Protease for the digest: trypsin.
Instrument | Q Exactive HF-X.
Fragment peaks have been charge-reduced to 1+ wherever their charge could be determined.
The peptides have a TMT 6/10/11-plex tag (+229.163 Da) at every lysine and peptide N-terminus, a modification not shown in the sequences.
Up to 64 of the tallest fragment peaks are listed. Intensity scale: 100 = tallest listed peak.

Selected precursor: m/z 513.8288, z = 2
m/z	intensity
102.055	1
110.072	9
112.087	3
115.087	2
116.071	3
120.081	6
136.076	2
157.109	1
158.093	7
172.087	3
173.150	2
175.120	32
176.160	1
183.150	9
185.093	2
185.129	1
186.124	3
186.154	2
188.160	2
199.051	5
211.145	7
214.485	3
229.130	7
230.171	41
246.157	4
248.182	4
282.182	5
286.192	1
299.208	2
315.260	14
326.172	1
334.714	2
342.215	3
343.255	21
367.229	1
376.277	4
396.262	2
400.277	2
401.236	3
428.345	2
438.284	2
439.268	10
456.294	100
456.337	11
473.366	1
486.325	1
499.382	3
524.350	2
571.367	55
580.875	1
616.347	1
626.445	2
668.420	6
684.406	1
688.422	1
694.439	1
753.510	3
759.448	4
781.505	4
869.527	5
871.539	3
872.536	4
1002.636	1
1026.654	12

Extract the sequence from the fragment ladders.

The precursor, m/z 513.8288 with charge state 2+, has neutral mass 1025.643 Da.

With water plus a proton (19.018) as the starting point, the y ladder from the C-terminus reads:
y1 175.120: +156.102 = R
y2 246.157: +71.037 = A
y4 456.294: +210.137 = a gap that may be L/I + P (this step gives no order)
y6 684.406: +228.112 = a gap that may be D + L/I, or E + V, or M + P (this step gives no order)
Between the last y ion and the whole peptide (MH+): 342.24 = L/I with the terminal +229.16

From the N-terminus, the b series, with one proton (1.007) as its origin:
b1 343.255: +342.248 = L/I with the terminal +229.16
b2 456.337: +113.082 = L/I
b3 571.367: +115.030 = D
b4 668.420: +97.053 = P
b5 781.505: +113.085 = L/I
How far from the last b ion to MH+ minus water? 227.13 = a gap that may be A + R, or L/I + N, or Q + V (this step gives no order)

It matches IIDPLAR, which is 1025.644 Da by calculation. The masses do not tell L from I, so that choice is not read from the ladders.

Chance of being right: 95%
Assigned peaks:
  112.09 R-NH3 immonium
  157.11 y1-H2O
  158.09 y1-NH3
  175.12 y1
  183.15 internal PL-CO
  185.13 internal LA
  211.15 internal PL
  229.13 y2-NH3
  230.17 intact tag
  246.16 y2
  282.18 internal PLA
  315.26 a1
  326.17 internal IDP
  342.22 y3-NH3
  343.26 b1
  428.35 a2
  438.28 y4-H2O
  439.27 y4-NH3
  456.29 y4
  456.34 b2
  571.37 b3
  668.42 b4
  684.41 y6
  753.51 a5
  781.51 b5
  1026.65 parent